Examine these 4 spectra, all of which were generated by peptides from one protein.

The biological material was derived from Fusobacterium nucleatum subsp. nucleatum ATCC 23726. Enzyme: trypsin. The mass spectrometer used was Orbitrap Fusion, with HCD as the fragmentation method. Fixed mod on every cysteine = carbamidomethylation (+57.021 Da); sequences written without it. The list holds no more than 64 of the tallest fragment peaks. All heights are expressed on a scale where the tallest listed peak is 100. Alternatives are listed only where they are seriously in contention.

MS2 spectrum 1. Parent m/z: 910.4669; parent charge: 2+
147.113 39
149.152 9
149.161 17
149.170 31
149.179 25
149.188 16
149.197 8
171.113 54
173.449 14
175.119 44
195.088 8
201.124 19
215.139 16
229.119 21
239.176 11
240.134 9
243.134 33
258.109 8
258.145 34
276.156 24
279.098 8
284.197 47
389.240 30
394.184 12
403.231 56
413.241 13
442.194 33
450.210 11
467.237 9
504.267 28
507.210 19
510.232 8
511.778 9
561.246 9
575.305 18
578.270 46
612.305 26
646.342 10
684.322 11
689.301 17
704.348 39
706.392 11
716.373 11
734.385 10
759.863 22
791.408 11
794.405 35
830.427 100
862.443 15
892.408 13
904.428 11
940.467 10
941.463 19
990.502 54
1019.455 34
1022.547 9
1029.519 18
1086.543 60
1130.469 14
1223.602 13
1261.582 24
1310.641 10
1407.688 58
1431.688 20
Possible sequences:
1) AVIEPSHGAQPSAADLEK - 99%
Explained peaks: 147.113 y1; 276.156 y2; 389.240 y3; 504.267 y4; 575.305 y5; 646.342 y6; 830.427 y8; 1029.519 y10; 1086.543 y11; 1223.602 y12; 612.305 y12++; 1310.641 y13; 1407.688 y14; 704.348 y14++; 171.113 b2; 284.197 b3; 413.241 b4; 734.385 b7; 791.408 b8; 862.443 b9; 990.502 b10; 1431.688 b15; 258.145 y2-H2O; 940.467 y9-H2O; 941.463 y9-NH3; 759.863 y15-H2O++; 716.373 b7-H2O; 706.392 a7; 195.088 int(HG); 201.124 int(DL-CO); 215.139 int(IE-CO); 229.119 int(DL); 243.134 int(IE); 258.109 int(AAD); 394.184 int(HGAQ); 442.194 int(PSAAD); 450.210 int(PSHGA); 578.270 int(PSHGAQ)

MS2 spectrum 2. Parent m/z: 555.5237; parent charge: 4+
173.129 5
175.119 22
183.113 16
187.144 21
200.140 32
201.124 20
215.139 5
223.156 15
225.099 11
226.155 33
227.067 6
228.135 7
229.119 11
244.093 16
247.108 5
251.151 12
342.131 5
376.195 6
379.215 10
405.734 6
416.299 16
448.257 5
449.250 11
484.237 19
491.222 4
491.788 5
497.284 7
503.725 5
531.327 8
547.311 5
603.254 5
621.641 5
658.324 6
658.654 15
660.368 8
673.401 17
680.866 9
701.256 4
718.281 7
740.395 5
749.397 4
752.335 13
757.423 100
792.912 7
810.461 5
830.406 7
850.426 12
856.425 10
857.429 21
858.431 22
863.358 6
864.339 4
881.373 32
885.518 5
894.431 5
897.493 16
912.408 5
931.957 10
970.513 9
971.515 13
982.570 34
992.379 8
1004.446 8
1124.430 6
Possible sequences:
1) LDQYDSHSYQPKPEDIKR - 99%
Explained peaks: 175.119 y1; 416.299 y3; 531.327 y4; 660.368 y5; 757.423 y6; 379.215 y6++; 885.518 y7; 982.570 y8; 491.788 y8++; 680.866 y11++; 749.397 y12++; 792.912 y13++; 850.426 y14++; 931.957 y15++; 621.641 y15+++; 229.119 b2; 200.140 y3-NH3++; 740.395 y6-NH3; 201.124 a2; 225.099 int(SH); 226.155 int(PK); 244.093 int(DQ); 342.131 int(PED)

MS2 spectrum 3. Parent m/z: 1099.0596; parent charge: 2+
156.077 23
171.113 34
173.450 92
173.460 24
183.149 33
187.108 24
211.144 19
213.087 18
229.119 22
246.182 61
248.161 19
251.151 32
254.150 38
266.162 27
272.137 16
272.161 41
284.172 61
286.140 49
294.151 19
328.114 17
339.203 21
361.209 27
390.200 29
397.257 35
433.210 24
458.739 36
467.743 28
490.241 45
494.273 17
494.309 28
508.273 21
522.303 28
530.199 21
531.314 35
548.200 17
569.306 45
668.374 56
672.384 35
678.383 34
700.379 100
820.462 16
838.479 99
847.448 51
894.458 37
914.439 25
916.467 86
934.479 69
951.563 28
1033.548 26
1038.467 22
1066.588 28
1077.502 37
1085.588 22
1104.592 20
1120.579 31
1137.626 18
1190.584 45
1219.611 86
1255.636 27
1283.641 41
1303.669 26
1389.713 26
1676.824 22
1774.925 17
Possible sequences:
1) VATLHGGYDYLLSEFGIDVK - 99%
Explained peaks: 246.182 y2; 361.209 y3; 531.314 y5; 678.383 y6; 894.458 y8; 171.113 b2; 272.161 b3; 522.303 b5; 914.439 b9; 1077.502 b10; 1190.584 b11; 1303.669 b12; 254.150 b3-H2O; 494.309 a5; 286.140 int(GID); 433.210 int(FGID)

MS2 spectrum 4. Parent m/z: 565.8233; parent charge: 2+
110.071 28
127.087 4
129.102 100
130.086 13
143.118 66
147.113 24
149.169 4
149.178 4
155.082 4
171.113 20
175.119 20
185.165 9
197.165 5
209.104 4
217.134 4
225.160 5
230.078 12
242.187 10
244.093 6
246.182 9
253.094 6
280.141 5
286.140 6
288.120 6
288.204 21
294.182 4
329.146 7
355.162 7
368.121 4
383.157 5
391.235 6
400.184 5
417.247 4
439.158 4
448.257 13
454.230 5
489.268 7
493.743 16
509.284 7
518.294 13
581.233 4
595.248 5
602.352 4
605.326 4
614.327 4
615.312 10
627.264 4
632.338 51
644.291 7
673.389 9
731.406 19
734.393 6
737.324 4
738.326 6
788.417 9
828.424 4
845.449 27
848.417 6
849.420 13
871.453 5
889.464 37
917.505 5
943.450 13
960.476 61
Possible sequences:
1) LKTDALNEVK - 99%
Explained peaks: 147.113 y1; 246.182 y2; 489.268 y4; 602.352 y5; 673.389 y6; 788.417 y7; 889.464 y8; 509.284 y9++; 242.187 b2; 129.102 y1-H2O; 130.086 y1-NH3; 871.453 y8-H2O; 225.160 b2-NH3

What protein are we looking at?
ABC transporter, substrate-binding protein (HMPREF0397_1686, D5REQ1).

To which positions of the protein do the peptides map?
LDQYDSHSYQPKPEDIKR (52-69), LKTDALNEVK (171-180), VATLHGGYDYLLSEFGIDVK (189-208), AVIEPSHGAQPSAADLEK (209-226).

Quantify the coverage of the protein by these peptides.
22% coverage, from 66 of 302 residues.